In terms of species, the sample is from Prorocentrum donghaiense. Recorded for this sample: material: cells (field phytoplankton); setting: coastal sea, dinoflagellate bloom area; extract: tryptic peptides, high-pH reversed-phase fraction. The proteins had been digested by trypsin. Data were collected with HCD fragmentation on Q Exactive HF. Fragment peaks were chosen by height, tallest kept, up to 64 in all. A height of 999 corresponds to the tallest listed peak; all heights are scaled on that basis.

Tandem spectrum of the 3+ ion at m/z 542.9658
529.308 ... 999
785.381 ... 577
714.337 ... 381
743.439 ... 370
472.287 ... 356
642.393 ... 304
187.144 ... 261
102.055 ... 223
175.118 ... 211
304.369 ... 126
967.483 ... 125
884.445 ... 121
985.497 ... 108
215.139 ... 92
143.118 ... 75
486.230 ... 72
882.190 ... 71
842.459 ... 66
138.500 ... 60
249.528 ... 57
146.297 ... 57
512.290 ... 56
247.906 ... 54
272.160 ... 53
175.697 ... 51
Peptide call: ERAEVEAVTLGPTVR
Match probability: 0.99
Calculated mass: 1625.8737 Da
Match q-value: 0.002
Source protein: 40S ribosomal protein S14 (PCOR1329_LOCUS12420, A0ABN9QM81)
Residues: 29-43
Observed mass: 1625.876 Da
Annotation: 175.118 -> y1; 472.287 -> y4; 529.308 -> y5; 642.393 -> y6; 743.439 -> y7; 486.230 -> b4; 714.337 -> b6; 785.381 -> b7; 884.445 -> b8; 985.497 -> b9; 967.483 -> b9-H2O; 102.055 -> a1; 187.144 -> int. TL-CO; 215.139 -> int. TL; 272.160 -> int. AVT